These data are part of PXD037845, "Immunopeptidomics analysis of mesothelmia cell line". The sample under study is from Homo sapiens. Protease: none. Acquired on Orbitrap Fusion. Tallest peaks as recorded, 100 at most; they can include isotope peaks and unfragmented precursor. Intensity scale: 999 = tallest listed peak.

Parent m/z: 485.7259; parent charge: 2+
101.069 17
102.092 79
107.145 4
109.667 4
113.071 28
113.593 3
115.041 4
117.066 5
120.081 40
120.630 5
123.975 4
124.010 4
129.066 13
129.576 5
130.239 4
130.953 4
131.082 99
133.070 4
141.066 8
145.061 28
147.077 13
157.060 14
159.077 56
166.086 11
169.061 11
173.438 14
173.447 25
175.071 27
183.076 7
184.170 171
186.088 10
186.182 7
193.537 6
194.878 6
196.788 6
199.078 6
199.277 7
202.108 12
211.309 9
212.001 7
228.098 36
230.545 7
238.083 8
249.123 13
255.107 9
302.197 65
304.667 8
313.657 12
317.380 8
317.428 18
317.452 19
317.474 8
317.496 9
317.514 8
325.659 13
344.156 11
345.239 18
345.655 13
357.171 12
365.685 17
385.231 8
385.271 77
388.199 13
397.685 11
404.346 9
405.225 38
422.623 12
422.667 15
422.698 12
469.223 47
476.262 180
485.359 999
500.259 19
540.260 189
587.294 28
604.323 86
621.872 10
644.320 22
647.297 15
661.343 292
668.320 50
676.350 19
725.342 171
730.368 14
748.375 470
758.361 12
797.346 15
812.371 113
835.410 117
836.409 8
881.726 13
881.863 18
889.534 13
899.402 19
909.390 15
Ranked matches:
1) ASSGQARM(ox)F | 0.99
PTMs: oxidation on M8 | Elemental formula: C39H63N13O14S | Precursor mass error: +3.5 ppm | Intensity explained: 49% | Bonds covered: 7 of 8 | Organism: Homo sapiens | Residues the ladder does not order: R7-M8
Fragment ions:
166.086 → y1
469.223 → y3
540.260 → y4
668.320 → y5
725.342 → y6
812.371 → y7
899.402 → y8
159.077 → b2
249.123 → y2-CH4SO
405.225 → y3-CH4SO
476.262 → y4-CH4SO
604.323 → y5-CH4SO
661.343 → y6-CH4SO
748.375 → y7-CH4SO
397.685 → y7-H2O++
835.410 → y8-CH4SO
141.066 → b2-H2O
228.098 → b3-H2O
131.082 → a2
344.156 → int(SGQA)
120.081 → imm(F)
836.409 → y8-CH4SO isotope